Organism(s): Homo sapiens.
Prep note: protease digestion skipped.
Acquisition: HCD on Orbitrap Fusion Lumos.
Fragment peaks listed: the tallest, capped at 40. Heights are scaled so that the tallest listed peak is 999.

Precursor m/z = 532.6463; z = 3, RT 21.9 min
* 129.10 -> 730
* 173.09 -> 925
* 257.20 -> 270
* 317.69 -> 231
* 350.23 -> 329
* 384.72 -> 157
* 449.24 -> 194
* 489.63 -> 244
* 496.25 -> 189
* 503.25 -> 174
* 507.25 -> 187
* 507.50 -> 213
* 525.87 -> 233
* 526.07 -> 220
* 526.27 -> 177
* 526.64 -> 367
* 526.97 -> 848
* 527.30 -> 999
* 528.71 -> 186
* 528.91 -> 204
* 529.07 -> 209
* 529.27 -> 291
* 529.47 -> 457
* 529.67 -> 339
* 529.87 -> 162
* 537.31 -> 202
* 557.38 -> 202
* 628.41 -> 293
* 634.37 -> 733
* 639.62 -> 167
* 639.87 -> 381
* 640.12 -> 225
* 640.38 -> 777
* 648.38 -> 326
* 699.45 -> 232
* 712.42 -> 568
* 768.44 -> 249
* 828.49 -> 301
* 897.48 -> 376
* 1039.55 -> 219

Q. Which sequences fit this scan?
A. ERIQIQEAAKKKPG
Est. probability: 99%

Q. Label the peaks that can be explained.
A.
- y_2, 173.09
- int(KK), 257.20
- y_7++, 350.23
- b_6++, 384.72
- b_7++, 449.24
- y_13+++, 489.63
- parent-H2O+++, 526.64
- parent-NH3+++, 526.97
- b_4, 527.30
- y_5, 557.38
- y_6, 628.41
- b_5, 640.38
- b_11++, 648.38
- y_7, 699.45
- b_12++, 712.42
- b_6, 768.44
- y_8, 828.49
- b_7, 897.48
- b_9, 1039.55